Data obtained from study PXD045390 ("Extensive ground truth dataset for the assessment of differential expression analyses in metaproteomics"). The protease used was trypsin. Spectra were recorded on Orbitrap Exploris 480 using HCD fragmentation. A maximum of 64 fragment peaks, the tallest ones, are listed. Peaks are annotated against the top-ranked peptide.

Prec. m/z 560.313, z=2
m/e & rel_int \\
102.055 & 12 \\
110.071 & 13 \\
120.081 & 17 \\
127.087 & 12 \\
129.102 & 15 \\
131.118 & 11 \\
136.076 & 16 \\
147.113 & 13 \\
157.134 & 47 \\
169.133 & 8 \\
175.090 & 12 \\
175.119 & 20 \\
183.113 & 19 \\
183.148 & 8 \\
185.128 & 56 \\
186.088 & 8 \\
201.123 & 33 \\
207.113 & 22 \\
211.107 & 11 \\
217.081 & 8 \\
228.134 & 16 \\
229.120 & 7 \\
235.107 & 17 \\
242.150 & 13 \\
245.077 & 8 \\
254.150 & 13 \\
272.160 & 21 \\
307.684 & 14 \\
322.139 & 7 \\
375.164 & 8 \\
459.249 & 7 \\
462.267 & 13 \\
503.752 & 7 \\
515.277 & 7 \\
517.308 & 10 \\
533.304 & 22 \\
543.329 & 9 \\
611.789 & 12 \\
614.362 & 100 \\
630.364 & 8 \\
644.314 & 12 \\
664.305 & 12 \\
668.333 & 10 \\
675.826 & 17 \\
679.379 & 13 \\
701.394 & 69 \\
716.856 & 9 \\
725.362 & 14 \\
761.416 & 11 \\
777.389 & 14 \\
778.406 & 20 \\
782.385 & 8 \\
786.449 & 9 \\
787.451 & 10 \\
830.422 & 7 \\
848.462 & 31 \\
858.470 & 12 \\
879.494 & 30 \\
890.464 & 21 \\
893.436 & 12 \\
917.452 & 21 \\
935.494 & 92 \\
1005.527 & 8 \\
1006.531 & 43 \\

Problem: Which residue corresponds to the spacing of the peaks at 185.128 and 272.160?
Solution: The step is 87.032; serine (S) has residue mass 87.032 and matches it.

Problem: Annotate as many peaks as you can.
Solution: 614.36 = y6, 935.49 = y9, 701.39 = y7, 185.13 = b2, 157.13 = a2, 1006.53 = y10, 848.46 = y8, 207.11 = internal SF-CO, 272.16 = b3, 175.12 = y1, 235.11 = internal SF, 120.08 = immonium F, 307.68 = y6^2, 254.15 = b3-H2O, 517.31 = y5, 322.14 = internal SFS, 459.25 = y9-H2O^2

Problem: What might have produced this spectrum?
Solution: {"IASFSPGATIR": "99%"}

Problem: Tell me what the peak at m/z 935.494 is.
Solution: The peak at m/z 935.494 is the ion y9, which here means the last 9 residues (SFSPGATIR), charge 1+.

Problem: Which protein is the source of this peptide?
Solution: Solute-binding component of ABC transporter (RL0185, Q1MMX8, Rhizobium johnstonii), residues 229 to 239; the same sequence is also encoded elsewhere (other genes: 10).

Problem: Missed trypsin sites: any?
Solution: Zero missed sites.